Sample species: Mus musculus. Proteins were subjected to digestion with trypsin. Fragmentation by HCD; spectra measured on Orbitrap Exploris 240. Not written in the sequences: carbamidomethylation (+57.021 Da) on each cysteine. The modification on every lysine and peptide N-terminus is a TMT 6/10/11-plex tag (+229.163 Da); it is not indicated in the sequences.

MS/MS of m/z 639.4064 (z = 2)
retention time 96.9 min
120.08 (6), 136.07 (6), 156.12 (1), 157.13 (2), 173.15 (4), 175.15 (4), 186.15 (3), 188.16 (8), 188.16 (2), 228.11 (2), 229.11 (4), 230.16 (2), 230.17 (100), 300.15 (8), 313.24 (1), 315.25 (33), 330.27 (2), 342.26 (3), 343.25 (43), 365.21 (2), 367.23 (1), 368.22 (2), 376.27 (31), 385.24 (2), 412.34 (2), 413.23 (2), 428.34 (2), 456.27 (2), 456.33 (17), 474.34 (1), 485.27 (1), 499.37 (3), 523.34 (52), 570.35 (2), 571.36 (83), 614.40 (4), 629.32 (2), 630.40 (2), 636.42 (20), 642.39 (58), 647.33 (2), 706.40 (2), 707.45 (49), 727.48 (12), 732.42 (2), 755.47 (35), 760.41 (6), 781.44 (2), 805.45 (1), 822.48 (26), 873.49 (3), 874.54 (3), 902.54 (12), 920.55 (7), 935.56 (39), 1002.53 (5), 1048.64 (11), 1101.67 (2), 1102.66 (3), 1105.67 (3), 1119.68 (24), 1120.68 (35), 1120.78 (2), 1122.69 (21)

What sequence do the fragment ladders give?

In neutral form, the 2+ precursor at m/z 639.4064 has a mass of 1276.798 Da.

y-ion ladder, read starting at the C-terminus, from H2O plus a proton (19.018):
y1 376.27: +357.25 = K(+229.16)
y2 523.34: +147.07 = F
y3 636.42: +113.08 = L/I
y4 707.45: +71.03 = A
y5 822.48: +115.03 = D
y6 935.56: +113.08 = L/I
How far from the last y ion to MH+? 342.25 = L/I with the terminal +229.16

Reading the b ions from the N-terminus, with a proton (1.007) as the start:
b1 343.25: +342.24 = L/I with the terminal +229.16
b2 456.33: +113.08 = L/I
b3 571.36: +115.03 = D
b4 642.39: +71.03 = A
b5 755.47: +113.08 = L/I
b6 902.54: +147.07 = F
MH+ - H2O - last b ion: 357.25 = K(+229.16)

The match is ILDAIFK (calculated mass 1276.816 Da). The masses do not tell L from I, so that choice is not read from the ladders.

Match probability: 99%
Annotation: [(120.08, "immonium F"), (229.11, "int LD"), (230.17, "whole tag"), (300.15, "int LDA"), (315.25, "a1"), (343.25, "b1"), (376.27, "y1"), (413.23, "int LDAI"), (428.34, "a2"), (456.33, "b2"), (523.34, "y2"), (571.36, "b3"), (614.40, "a4"), (630.40, "prec-H2O^2"), (636.42, "y3"), (642.39, "b4"), (707.45, "y4"), (727.48, "a5"), (755.47, "b5"), (805.45, "y5-NH3"), (822.48, "y5"), (874.54, "a6"), (902.54, "b6"), (935.56, "y6")]